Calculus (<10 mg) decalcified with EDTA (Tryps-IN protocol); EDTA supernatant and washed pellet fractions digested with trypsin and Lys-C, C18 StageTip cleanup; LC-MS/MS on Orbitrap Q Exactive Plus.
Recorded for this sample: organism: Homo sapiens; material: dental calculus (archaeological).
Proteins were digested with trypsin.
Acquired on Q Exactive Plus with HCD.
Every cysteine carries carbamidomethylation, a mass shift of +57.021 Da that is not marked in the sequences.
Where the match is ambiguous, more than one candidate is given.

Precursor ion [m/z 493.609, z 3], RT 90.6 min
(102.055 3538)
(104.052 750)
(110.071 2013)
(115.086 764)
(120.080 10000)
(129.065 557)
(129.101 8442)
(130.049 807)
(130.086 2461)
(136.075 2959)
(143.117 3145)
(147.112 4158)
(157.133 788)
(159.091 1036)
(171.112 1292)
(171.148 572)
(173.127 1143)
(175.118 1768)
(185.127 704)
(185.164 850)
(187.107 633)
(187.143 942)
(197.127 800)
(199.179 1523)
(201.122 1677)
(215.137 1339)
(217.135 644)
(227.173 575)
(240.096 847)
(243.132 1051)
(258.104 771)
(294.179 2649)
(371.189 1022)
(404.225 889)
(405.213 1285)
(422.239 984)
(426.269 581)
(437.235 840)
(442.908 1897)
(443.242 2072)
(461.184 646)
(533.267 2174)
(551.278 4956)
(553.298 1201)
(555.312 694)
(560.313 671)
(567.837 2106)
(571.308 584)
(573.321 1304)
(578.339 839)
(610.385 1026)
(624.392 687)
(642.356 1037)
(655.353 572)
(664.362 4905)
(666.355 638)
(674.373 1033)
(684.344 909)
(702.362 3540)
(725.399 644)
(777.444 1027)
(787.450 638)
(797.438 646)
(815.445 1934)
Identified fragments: imm E = 102.055; imm F = 120.080; y1-H2O = 129.101; y1-NH3 = 130.086; y1 = 147.112; internal LT-CO = 187.143; internal LT-H2O = 197.127; internal LI-CO = 199.179; internal LT = 215.137; internal LI = 227.173; internal EQ-H2O = 240.096; internal EL = 243.132; internal EQ = 258.104; y2 = 294.179; internal IEQ = 371.189; y3-H2O = 404.225; y3-NH3 = 405.213; y3 = 422.239; b4-H2O = 426.269; internal TTEE = 461.184; y4-H2O = 533.267; y4 = 551.278; b5-H2O = 555.312; b5 = 573.321; y5 = 664.362; b6 = 702.362; y6 = 777.444; a7 = 787.450; b7-H2O = 797.438; b7 = 815.445
Top candidate: KLTTEELIEQFK - firm
Monoisotopic mass: 1477.8028 Da
Share of listed intensity explained: 63%
Cleavages seen: 7 of 11
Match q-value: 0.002
Precursor neutral mass: 1477.805 Da
Termini: one end was not made by the enzyme
Residues the ladder does not order: K1-E5